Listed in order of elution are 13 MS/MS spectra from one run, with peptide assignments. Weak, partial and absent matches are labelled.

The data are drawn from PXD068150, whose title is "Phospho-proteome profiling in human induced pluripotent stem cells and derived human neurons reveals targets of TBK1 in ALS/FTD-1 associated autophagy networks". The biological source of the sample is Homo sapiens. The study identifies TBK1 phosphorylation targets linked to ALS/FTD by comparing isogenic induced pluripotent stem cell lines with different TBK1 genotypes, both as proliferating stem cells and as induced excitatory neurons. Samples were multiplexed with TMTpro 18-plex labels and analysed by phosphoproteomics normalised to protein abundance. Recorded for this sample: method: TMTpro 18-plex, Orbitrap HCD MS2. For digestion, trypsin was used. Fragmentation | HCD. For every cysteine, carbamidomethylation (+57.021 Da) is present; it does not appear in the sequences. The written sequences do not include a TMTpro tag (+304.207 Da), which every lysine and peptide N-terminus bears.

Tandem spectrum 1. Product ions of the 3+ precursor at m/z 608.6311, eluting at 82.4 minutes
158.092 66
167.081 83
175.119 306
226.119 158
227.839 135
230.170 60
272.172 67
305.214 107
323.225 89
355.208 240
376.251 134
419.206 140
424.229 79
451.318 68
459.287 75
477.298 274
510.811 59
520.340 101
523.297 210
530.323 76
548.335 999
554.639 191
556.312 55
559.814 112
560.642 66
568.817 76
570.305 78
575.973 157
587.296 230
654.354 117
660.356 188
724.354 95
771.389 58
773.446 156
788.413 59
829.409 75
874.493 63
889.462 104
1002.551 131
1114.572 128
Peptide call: ATAPQTQHVS[Phospho]PM[Oxidation]R
Conf.: 0.99
Also possible: none close
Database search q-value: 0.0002 | Measured neutral mass: 1822.871 Da | Order not fixed by the main ion series: P4-Q5, V9-S10, P11-M12
Fragment ions: 158.092 y1-NH3, 175.119 y1, 226.119 int. PQ, 305.214 whole tag, 355.208 y3-CH4SO, 376.251 b1, 419.206 y3, 459.287 b2-H2O, 477.298 b2, 520.340 a3, 530.323 b3-H2O, 548.335 b3, 570.305 b8++, 575.973 p-H3PO4+++, 587.296 y5-H3PO4, 654.354 b10-H3PO4++, 724.354 y6-H3PO4, 773.446 b5, 874.493 b6, 1002.551 b7

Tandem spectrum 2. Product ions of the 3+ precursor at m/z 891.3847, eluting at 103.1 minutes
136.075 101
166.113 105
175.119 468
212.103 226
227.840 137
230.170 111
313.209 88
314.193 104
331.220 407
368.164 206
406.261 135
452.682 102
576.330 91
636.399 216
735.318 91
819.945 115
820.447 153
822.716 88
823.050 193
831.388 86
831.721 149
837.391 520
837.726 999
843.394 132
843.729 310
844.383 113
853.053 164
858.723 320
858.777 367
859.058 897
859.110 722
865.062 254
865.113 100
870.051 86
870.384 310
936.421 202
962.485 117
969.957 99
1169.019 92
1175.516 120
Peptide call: TTS[Phospho]SANNPNLM[Oxidation]YQDECDRR
Conf.: 0.45
Also possible: TTSS[Phospho]ANNPNLM[Oxidation]YQDECDRR, probability 0.25; TT[Phospho]SSANNPNLM[Oxidation]YQDECDRR, probability 0.20
Measured neutral mass: 2671.132 Da
Fragment ions for the first candidate: 136.075 Imm-Y, 166.113 y2++, 175.119 y1, 313.209 y2-H2O, 314.193 y2-NH3, 331.220 y2, 368.164 y5++, 406.261 b1, 576.330 b3-H3PO4, 735.318 y5, 858.723 p-H3PO4+++, 859.058 p-H3PO4+++ 13C, 870.051 p-CH4SO+++, 962.485 b7-H3PO4

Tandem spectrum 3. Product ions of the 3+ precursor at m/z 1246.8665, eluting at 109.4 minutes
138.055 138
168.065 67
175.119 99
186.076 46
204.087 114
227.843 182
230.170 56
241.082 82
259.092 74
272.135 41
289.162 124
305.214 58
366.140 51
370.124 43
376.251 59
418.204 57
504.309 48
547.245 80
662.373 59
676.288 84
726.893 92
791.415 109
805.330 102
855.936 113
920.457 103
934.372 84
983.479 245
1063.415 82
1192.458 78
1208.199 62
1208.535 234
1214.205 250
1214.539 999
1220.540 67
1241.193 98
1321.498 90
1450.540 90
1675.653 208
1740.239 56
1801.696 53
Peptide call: AQKEEEEEEEGS[Phospho]PQEEEEEEEEENR
Conf.: 0.99
Also possible: none close
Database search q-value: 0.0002 | Measured neutral mass: 3737.578 Da | Order not fixed by the main ion series: K3-E6, G11-S12, P13-Q14
Fragment ions: 175.119 y1, 241.082 int. EE-H2O, 259.092 int. EE, 272.135 y2-NH3, 289.162 y2, 305.214 whole tag, 376.251 b1, 418.204 y3, 504.309 b2, 547.245 y4, 662.373 b6++, 676.288 y5, 726.893 b7++, 791.415 b8++, 805.330 y6, 855.936 b9++, 920.457 b10++, 934.372 y7, 983.479 b12-H3PO4++, 1063.415 y8, 1192.458 y9, 1214.205 p-H3PO4+++, 1214.539 p-H3PO4+++ 13C, 1241.193 p-NH3+++, 1321.498 y10, 1450.540 y11, 1675.653 y13, 1801.696 y15-H3PO4

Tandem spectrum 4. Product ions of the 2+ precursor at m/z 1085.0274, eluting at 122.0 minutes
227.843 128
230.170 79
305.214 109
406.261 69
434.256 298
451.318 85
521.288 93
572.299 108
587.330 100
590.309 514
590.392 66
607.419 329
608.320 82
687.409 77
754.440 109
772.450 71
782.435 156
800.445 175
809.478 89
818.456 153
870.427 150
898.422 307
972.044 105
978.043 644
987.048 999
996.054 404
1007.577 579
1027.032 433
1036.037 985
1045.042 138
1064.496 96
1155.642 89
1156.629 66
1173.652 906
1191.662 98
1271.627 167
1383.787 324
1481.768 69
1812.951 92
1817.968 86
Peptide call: ESS[Phospho]PIPS[Phospho]PTSDRK
Conf.: 0.99
Also possible: none close
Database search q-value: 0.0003 | Measured neutral mass: 2168.040 Da | Order not fixed by the main ion series: P4-I5, P6-S7, P8-T9, S10-D11
Fragment ions: 305.214 whole tag, 406.261 a1, 434.256 b1, 451.318 y1, 521.288 b2, 587.330 y8-H3PO4++, 590.309 b3-H3PO4, 590.392 y2-NH3, 607.419 y2, 800.445 b5-H3PO4, 809.478 y4, 870.427 a5, 898.422 b5, 1007.577 y6, 1036.037 p-H3PO4++, 1064.496 b7-H3PO4, 1173.652 y8-H3PO4, 1271.627 y8, 1383.787 y10-H3PO4, 1481.768 y10

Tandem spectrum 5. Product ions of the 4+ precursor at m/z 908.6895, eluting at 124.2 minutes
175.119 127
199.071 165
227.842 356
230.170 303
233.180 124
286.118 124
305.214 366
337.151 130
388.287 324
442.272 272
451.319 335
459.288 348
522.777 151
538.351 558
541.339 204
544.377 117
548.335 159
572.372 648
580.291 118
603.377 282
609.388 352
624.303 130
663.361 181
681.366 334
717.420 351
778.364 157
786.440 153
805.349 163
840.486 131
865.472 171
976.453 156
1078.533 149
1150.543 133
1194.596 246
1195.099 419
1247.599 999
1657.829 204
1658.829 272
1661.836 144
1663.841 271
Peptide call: HVIADQEVM[Oxidation]ETNRVESVEPS[Phospho]ENEASK
Conf.: 0.25
Also possible: HVIADQEVM[Oxidation]ETNRVES[Phospho]VEPSENEASK, probability 0.25; HVIADQEVM[Oxidation]ET[Phospho]NRVESVEPSENEASK, probability 0.10
Measured neutral mass: 3630.729 Da
Fragment ions for the first candidate: 305.214 whole tag, 442.272 b1, 451.319 y1, 538.351 y2, 541.339 b2, 609.388 y3, 840.486 b5

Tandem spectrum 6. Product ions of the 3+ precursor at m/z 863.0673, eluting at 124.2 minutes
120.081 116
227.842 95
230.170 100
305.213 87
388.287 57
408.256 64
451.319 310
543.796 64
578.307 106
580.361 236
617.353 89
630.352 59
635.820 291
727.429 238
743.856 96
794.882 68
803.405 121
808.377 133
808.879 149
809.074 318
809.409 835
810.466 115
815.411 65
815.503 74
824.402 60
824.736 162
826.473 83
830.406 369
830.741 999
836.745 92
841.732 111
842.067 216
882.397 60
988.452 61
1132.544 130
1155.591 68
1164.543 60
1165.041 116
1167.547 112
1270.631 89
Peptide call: REGPVGGES[Phospho]DSEEM[Oxidation]FEK
Conf.: 0.99
Also possible: none close
Measured neutral mass: 2586.180 Da | Order not fixed by the main ion series: R1-E8, S9-S11, E12-M14
Fragment ions: 120.081 Imm-F, 305.213 whole tag, 451.319 y1, 543.796 b8++, 578.307 b9-H3PO4++, 580.361 y2, 630.352 b3-NH3, 635.820 b10-H3PO4++, 727.429 y3, 743.856 b12-H3PO4++, 808.377 b13-H3PO4++, 808.879 b13-H3PO4++ 13C, 810.466 y4-CH4SO, 826.473 b5-NH3, 830.406 p-H3PO4+++, 830.741 p-H3PO4+++ 13C, 841.732 p-CH4SO+++, 842.067 p-CH4SO+++ 13C, 1132.544 y6, 1270.631 b10-H3PO4

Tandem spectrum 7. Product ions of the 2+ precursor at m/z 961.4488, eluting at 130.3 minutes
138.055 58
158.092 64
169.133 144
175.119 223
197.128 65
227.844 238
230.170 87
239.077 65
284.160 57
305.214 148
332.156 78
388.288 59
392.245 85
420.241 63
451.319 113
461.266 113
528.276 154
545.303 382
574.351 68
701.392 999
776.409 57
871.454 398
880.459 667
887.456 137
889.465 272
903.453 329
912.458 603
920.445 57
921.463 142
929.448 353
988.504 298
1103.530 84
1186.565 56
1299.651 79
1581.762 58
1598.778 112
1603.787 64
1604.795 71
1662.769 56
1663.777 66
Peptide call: SS[Phospho]LM[Oxidation]DTADGVPVSSR
Conf.: 0.98
Also possible: none close
Measured neutral mass: 1920.883 Da | Order not fixed by the main ion series: S2-M4, A7-D8, G9-V10, P11-S14
Fragment ions: 158.092 y1-NH3, 169.133 int. VP-CO, 175.119 y1, 197.128 int. VP, 284.160 int. PVS, 305.214 whole tag, 332.156 y3-NH3, 392.245 b1, 461.266 b2-H3PO4, 528.276 y5-NH3, 545.303 y5, 574.351 b3-H3PO4, 701.392 y7, 887.456 y9, 912.458 p-H3PO4++, 929.448 p-CH4SO++, 988.504 y10, 1103.530 y11, 1186.565 y12-CH4SO, 1299.651 y13-CH4SO

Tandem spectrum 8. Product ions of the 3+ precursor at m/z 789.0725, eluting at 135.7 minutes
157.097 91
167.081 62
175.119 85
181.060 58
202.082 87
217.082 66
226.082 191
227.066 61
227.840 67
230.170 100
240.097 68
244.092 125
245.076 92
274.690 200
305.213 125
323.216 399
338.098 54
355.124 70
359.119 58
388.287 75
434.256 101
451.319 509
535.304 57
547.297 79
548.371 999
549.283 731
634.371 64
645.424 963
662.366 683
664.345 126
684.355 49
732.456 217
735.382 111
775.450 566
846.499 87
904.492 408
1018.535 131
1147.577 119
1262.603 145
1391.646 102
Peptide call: EDILENEDEQNSPPK
Conf.: 0.99
Also possible: none close
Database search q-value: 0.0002 | Measured neutral mass: 2364.196 Da | Order not fixed by the main ion series: none
Fragment ions: 202.082 int. NS, 217.082 int. ED-CO, 226.082 int. EN-H2O, 227.066 int. ED-H2O, 244.092 int. EN, 245.076 int. ED, 274.690 y2++, 305.213 whole tag, 323.216 y3++, 359.119 int. NED, 434.256 b1, 451.319 y1, 548.371 y2, 549.283 b2, 634.371 a3, 645.424 y3, 662.366 b3, 732.456 y4, 775.450 b4, 846.499 y5, 904.492 b5, 1018.535 b6, 1147.577 b7, 1262.603 b8, 1391.646 b9

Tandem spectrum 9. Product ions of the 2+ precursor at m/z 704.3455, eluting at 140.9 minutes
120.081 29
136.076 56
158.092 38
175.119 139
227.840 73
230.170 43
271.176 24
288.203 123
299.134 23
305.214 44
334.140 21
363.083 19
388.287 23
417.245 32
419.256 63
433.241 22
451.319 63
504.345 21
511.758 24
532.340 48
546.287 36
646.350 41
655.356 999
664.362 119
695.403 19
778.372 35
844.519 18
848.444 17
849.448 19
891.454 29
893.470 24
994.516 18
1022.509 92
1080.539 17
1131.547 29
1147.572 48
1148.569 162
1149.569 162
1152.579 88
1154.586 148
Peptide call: NIYS[Phospho]EELR
Conf.: 0.99
Also possible: none close
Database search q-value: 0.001 | Measured neutral mass: 1406.676 Da | Order not fixed by the main ion series: none
Fragment ions: 136.076 Imm-Y, 158.092 y1-NH3, 175.119 y1, 271.176 y2-NH3, 288.203 y2, 305.214 whole tag, 417.245 y3, 419.256 b1, 504.345 a2, 532.340 b2, 546.287 y4, 655.356 p-H3PO4++, 695.403 b3, 778.372 y6-H3PO4, 891.454 y7-H3PO4, 893.470 b5-H3PO4, 1022.509 b6-H3PO4

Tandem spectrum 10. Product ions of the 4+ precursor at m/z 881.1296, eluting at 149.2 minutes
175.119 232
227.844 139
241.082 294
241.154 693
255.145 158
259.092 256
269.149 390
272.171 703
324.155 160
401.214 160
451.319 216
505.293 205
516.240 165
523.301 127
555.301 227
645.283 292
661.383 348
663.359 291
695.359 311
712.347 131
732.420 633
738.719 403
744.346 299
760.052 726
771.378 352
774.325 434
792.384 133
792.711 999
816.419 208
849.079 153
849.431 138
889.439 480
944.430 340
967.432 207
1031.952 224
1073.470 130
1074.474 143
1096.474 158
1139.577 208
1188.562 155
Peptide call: AEVGAPLS[Phospho]PDHSEEEEEEEEGLEEDEPR
Conf.: 0.80
Also possible: AEVGAPLSPDHS[Phospho]EEEEEEEEGLEEDEPR, probability 0.10
Measured neutral mass: 3520.489 Da
Fragment ions for the first candidate: 175.119 y1, 255.145 y2-NH3, 272.171 y2, 401.214 y3, 505.293 b2, 516.240 y4, 645.283 y5, 661.383 b4, 732.420 b5, 774.325 y6, 944.430 y8, 1073.470 y9, 1074.474 y9 13C

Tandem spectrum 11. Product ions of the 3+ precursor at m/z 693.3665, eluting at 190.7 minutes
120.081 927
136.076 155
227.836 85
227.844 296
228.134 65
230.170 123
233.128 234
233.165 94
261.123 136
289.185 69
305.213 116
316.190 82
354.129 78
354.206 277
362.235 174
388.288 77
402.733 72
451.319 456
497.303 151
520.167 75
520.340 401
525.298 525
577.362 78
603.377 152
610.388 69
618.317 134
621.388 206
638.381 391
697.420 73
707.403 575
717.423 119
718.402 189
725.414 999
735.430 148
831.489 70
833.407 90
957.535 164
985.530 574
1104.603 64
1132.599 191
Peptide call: GYISPYFINTS[Phospho]K
Conf.: 0.99
Also possible: none close
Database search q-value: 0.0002 | Measured neutral mass: 2077.078 Da | Order not fixed by the main ion series: P5-Y6, N9-T10
Fragment ions: 120.081 Imm-F, 136.076 Imm-Y, 228.134 int. IN, 233.128 int. PY-CO, 261.123 int. PY, 305.213 whole tag, 362.235 b1, 451.319 y1, 497.303 a2, 520.340 y2-H3PO4, 525.298 b2, 610.388 a3, 618.317 y2, 621.388 y3-H3PO4, 638.381 b3, 697.420 a4, 707.403 b4-H2O, 725.414 b4, 735.430 y4-H3PO4, 833.407 y4, 957.535 a6, 985.530 b6, 1104.603 a7, 1132.599 b7

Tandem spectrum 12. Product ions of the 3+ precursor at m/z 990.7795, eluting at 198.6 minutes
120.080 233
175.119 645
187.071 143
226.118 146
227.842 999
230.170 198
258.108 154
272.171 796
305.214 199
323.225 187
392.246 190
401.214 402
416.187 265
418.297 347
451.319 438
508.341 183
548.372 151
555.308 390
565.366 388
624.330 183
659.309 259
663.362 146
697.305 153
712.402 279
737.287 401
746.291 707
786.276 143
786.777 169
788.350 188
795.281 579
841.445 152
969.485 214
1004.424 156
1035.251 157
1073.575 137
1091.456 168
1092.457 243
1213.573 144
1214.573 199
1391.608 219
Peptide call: LFM[Oxidation]EQEDVGLGELSSEEGSVGS[Phospho]DR
Conf.: 0.85
Also possible: LFM[Oxidation]EQEDVGLGELSSEEGS[Phospho]VGSDR, probability 0.10
Measured neutral mass: 2969.317 Da | Order not fixed by the main ion series: Q5-D7, V8-D23
Fragment ions for the first candidate: 120.080 Imm-F, 175.119 y1, 305.214 whole tag, 416.187 y4-H3PO4, 418.297 b1, 565.366 b2, 659.309 y7-H3PO4, 712.402 b3, 788.350 y8-H3PO4, 841.445 b4, 1004.424 y10-H3PO4, 1091.456 y11-H3PO4, 1213.573 b7, 1214.573 b7 13C

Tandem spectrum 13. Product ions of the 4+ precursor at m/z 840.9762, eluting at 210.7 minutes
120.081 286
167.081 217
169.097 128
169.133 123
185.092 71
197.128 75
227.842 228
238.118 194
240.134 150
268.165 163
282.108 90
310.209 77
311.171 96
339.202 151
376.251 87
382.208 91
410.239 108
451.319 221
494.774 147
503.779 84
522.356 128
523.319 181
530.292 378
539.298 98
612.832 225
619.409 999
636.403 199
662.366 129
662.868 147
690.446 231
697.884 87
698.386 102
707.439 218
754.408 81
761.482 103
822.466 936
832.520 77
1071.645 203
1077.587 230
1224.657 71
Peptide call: AFLADPSAFVAAAPVAAATTAAPAAAAAPAK
Conf.: 0.90
Also possible: none close
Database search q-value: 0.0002 | Measured neutral mass: 3359.876 Da | Order not fixed by the main ion series: P6-A8, V10-A22, P23-A25
Fragment ions: 120.081 Imm-F, 167.081 int. PS-H2O, 169.097 int. AP, 169.133 int. PV-CO, 185.092 int. PS, 197.128 int. PV, 240.134 int. AAP, 268.165 int. APV, 310.209 y3++, 311.171 int. AAAP, 339.202 int. AAPV, 376.251 b1, 382.208 int. PAAAA, 410.239 int. PVAAA, 451.319 y1, 522.356 y2, 523.319 b2, 619.409 y3, 636.403 b3, 690.446 y4, 707.439 b4, 761.482 y5, 822.466 b5, 832.520 y6, 1071.645 y9, 1077.587 b8, 1224.657 b9